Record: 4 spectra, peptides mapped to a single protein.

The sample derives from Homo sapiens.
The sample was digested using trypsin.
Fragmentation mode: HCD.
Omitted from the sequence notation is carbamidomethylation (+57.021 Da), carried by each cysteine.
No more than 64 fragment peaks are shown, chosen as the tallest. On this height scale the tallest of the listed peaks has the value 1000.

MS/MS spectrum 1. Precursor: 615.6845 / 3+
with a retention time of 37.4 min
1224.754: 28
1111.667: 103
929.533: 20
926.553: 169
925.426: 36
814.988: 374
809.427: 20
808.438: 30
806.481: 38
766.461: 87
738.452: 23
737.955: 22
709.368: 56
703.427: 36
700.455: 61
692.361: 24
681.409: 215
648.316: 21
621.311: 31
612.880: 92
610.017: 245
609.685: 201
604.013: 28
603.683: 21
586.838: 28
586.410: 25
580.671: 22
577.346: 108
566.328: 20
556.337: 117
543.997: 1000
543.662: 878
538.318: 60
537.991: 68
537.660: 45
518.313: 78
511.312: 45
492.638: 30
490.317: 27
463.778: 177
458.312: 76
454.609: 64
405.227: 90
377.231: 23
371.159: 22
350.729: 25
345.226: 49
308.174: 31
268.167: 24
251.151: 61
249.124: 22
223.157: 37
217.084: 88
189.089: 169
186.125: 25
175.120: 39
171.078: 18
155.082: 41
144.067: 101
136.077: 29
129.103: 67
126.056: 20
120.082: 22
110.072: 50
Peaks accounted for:
175.12 → y1
345.23 → y3
458.31 → y4
586.41 → y5
700.46 → y6
350.73 → y6^2+
926.55 → y8
463.78 → y8^2+
1111.67 → y10
556.34 → y10^2+
1224.75 → y11
612.88 → y11^2+
681.41 → y12^2+
737.96 → y13^2+
766.46 → y14^2+
511.31 → y14^3+
814.99 → y15^2+
543.66 → y15^3+
577.35 → y16^3+
217.08 → b2
371.16 → b4
806.48 → y15-NH3^2+
189.09 → a2
609.69 → precursor-H2O^3+
610.02 → precursor-NH3^3+
155.08 → internal PG
186.13 → internal GK
223.16 → internal LH-CO
251.15 → internal LH
268.17 → internal PGL
308.17 → internal GLH
405.23 → internal PGLH
518.31 → internal PGLHI
110.07 → imm H
544.00 → y15^3+ isotope
738.45 → y13^2+ isotope
Best candidate: DTPGLHIGKPENKLGLR 99%

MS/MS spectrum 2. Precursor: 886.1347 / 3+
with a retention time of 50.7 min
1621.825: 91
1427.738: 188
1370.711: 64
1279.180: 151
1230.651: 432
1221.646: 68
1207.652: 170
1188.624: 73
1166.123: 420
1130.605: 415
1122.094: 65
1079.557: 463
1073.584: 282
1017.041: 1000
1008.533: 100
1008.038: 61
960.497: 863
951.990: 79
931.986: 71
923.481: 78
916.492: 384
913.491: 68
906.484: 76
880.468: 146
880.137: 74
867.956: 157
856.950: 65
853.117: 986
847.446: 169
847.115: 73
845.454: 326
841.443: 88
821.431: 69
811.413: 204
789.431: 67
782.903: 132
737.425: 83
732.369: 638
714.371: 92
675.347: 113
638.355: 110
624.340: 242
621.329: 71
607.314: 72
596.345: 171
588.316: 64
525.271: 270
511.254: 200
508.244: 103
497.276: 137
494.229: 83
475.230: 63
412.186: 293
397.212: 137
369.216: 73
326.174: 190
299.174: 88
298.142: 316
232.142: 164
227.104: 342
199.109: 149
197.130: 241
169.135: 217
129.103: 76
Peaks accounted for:
232.14 → y2
475.23 → y4
588.32 → y5
675.35 → y6
732.37 → y7
845.45 → y8
916.49 → y9
1079.56 → y10
1207.65 → y11
1370.71 → y12
1427.74 → y13
714.37 → y13^2+
782.90 → y14^2+
1621.83 → y15
811.41 → y15^2+
867.96 → y16^2+
931.99 → y17^2+
960.50 → y18^2+
1017.04 → y19^2+
1073.58 → y20^2+
1130.61 → y21^2+
1166.12 → y22^2+
1230.65 → y23^2+
1279.18 → y24^2+
853.12 → y24^3+
197.13 → b2
326.17 → b3
397.21 → b4
511.25 → b5
624.34 → b6
737.43 → b7
789.43 → b15^2+
906.48 → b17^2+
923.48 → y17-NH3^2+
951.99 → y18-NH3^2+
1008.04 → y19-H2O^2+
1008.53 → y19-NH3^2+
1122.09 → y21-NH3^2+
1221.65 → y23-H2O^2+
494.23 → b5-NH3
607.31 → b6-NH3
169.14 → a2
369.22 → a4
596.35 → a6
880.14 → precursor-H2O^3+
880.47 → precursor-NH3^3+
199.11 → internal PE-CO
227.10 → internal PE
298.14 → internal PEA
299.17 → internal ANI
412.19 → internal PEAN
525.27 → internal PEANI
638.36 → internal PEANIL
Best candidate: VPEANILGQIGHGYKYAIGSLNEGR 99%

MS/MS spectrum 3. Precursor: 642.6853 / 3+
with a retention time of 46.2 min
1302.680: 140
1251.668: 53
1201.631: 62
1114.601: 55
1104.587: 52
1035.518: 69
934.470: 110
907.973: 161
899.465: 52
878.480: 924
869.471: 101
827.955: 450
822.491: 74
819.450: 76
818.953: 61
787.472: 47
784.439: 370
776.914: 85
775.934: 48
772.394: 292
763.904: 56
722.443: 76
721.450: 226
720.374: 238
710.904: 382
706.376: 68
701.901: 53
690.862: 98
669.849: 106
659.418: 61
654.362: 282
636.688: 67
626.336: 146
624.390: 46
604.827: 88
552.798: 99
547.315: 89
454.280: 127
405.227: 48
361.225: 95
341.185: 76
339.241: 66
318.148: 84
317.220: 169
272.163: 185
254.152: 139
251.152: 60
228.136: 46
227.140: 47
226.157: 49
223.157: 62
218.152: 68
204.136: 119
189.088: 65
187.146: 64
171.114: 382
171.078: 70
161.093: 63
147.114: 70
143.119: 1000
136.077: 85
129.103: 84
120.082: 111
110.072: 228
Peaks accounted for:
147.11 → y1
204.14 → y2
317.22 → y3
454.28 → y4
624.39 → y6
361.23 → y7^2+
822.49 → y8
547.32 → y10^2+
604.83 → y11^2+
654.36 → y12^2+
710.90 → y13^2+
784.44 → y14^2+
827.96 → y15^2+
878.48 → y16^2+
171.11 → b2
272.16 → b3
1104.59 → b10
552.80 → b10^2+
1302.68 → b12
129.10 → y1-H2O
701.90 → y13-H2O^2+
818.95 → y15-H2O^2+
819.45 → y15-NH3^2+
869.47 → y16-H2O^2+
254.15 → b3-H2O
341.19 → b4-H2O
143.12 → a2
636.69 → precursor-H2O^3+
161.09 → internal TS-CO
171.08 → internal TS-H2O
189.09 → internal TS
223.16 → internal LH-CO
251.15 → internal LH
405.23 → internal PGLH
110.07 → imm H
120.08 → imm F
Best candidate: GITSFLVDRDTPGLHIGK 99%

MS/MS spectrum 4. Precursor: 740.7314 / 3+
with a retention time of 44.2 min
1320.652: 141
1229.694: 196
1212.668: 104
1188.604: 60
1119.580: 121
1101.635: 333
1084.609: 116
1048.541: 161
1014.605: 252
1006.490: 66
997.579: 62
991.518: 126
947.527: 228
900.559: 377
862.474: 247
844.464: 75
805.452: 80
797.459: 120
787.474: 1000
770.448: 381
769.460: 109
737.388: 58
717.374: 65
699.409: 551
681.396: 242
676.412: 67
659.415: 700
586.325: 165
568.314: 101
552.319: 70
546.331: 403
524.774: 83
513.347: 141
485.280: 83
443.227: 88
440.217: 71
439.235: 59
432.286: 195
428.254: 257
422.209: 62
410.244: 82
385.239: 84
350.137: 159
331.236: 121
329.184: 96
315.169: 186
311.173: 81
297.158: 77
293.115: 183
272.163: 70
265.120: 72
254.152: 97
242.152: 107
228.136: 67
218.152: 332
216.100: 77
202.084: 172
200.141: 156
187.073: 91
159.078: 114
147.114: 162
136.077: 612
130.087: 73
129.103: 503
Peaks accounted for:
147.11 → y1
218.15 → y2
331.24 → y3
432.29 → y4
546.33 → y5
659.42 → y6
787.47 → y7
900.56 → y8
1014.61 → y9
1101.64 → y10
1229.69 → y12
187.07 → b2
315.17 → b3
428.25 → b4
485.28 → b5
586.33 → b6
699.41 → b7
862.47 → b8
991.52 → b9
1048.54 → b10
524.77 → b10^2+
1119.58 → b11
1320.65 → b13
717.37 → b14^2+
129.10 → y1-H2O
130.09 → y1-NH3
200.14 → y2-H2O
769.46 → y7-H2O
770.45 → y7-NH3
385.24 → y7-H2O^2+
997.58 → y9-NH3
1084.61 → y10-NH3
1212.67 → y12-NH3
297.16 → b3-H2O
410.24 → b4-H2O
568.31 → b6-H2O
681.40 → b7-H2O
844.46 → b8-H2O
1188.60 → b12-H2O
159.08 → a2
202.08 → internal SN
216.10 → internal NT
228.14 → internal NI
242.15 → internal IQ
254.15 → internal IGT-H2O
265.12 → internal YE-CO
272.16 → internal IGT
293.12 → internal YE
311.17 → internal LNT-H2O
329.18 → internal LNT
350.14 → internal YEG
443.23 → internal SNIQ
136.08 → imm Y
Best candidate: DAKIGTIYEGASNIQLNTIAK 90%

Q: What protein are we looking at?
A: Short/branched chain specific acyl-CoA dehydrogenase, mitochondrial (ACADSB, P45954).

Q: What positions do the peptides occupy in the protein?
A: GITSFLVDRDTPGLHIGK (231-248), DTPGLHIGKPENKLGLR (240-256), VPEANILGQIGHGYKYAIGSLNEGR (270-294), DAKIGTIYEGASNIQLNTIAK (406-426).

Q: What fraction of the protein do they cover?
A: They cover 72 of 432 residues (17%).